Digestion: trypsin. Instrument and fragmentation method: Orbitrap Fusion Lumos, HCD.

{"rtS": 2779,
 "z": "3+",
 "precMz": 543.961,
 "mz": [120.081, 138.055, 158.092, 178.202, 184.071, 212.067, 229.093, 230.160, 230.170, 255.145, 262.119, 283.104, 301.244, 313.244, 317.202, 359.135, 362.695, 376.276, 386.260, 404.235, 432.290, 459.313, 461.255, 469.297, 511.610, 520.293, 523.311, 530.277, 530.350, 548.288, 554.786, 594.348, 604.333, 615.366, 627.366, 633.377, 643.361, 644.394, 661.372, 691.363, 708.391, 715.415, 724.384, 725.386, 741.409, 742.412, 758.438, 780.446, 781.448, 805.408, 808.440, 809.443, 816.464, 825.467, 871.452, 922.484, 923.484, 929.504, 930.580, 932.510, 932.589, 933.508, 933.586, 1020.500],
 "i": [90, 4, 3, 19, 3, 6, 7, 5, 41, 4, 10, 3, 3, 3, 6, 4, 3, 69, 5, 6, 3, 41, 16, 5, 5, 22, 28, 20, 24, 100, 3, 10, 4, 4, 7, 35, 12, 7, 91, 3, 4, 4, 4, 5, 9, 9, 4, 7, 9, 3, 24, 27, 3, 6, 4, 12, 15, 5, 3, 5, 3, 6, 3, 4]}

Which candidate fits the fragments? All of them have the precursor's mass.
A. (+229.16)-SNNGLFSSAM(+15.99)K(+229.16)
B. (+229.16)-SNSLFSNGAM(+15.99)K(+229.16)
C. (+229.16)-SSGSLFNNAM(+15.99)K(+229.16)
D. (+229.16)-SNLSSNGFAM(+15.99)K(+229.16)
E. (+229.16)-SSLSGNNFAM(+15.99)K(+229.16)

C, that is, (+229.16)-SSGSLFNNAM(+15.99)K(+229.16).

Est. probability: 99%
Fragment matches: y1 +K(+229.16) 376.276 | y2 +M(+15.99) 523.311 | y3 +A 594.348 | y4 +N 708.391 | b1 +(+229.16)-S 317.202 | b2 +S 404.235 | b3 +G 461.255 | b4 +S 548.288 | b5 +L 661.372 | b6 +F 808.440 | b7 +N 922.484 | y2-CH4SO 459.313 | y3-CH4SO 530.350 | y4-CH4SO 644.394 | y4-NH3 691.363 | y5-CH4SO 758.438 | y5-NH3 805.408 | b4-H2O 530.277 | b5-H2O 643.361 | a4 520.293 | a5 633.377 | a6 780.446 | internal NN 229.093 | internal FN 262.119 | F immonium 120.081 | intact tag 230.170